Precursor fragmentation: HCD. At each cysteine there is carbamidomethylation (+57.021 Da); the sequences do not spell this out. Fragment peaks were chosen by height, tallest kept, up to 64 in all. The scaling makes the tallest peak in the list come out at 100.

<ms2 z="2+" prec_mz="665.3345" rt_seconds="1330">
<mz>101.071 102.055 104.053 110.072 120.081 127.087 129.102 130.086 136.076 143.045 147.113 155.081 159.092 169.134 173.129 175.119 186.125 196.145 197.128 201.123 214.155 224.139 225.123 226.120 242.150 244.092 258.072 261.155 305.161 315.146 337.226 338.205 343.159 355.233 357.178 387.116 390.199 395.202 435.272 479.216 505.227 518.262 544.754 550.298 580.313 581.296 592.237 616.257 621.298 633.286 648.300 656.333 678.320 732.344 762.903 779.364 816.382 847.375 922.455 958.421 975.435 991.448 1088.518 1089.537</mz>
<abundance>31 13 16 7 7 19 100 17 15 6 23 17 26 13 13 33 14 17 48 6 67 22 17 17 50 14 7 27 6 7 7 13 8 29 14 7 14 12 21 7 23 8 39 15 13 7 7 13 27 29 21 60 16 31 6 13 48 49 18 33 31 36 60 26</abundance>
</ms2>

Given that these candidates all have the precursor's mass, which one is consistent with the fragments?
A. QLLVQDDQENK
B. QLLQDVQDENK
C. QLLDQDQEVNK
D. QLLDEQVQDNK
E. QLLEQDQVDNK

B
Per candidate, the matched b and y ions number 10 for A, 12 for B, 8 for C, 7 for D and 7 for E.

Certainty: 99%
Fragment annotation:
a1 101.071
immonium E 102.055
y1-18 129.102
y1-17 130.086
y1 147.113
a2 214.155
b2-18 224.139
b2-17 225.123
b2 242.150
QD internal 244.092
y2 261.155
b3-18 337.226
b3-17 338.205
QDV internal 343.159
b3 355.233
LQD internal 357.178
y3 390.199
y8-18(2+) 479.216
y4 505.227
y9(2+) 544.754
b5-18 580.313
b5-17 581.296
y5-17 616.257
y5 633.286
prec-18(2+) 656.333
y6 732.344
y7 847.375
b8-18 922.455
y8-17 958.421
y8 975.435
y9 1088.518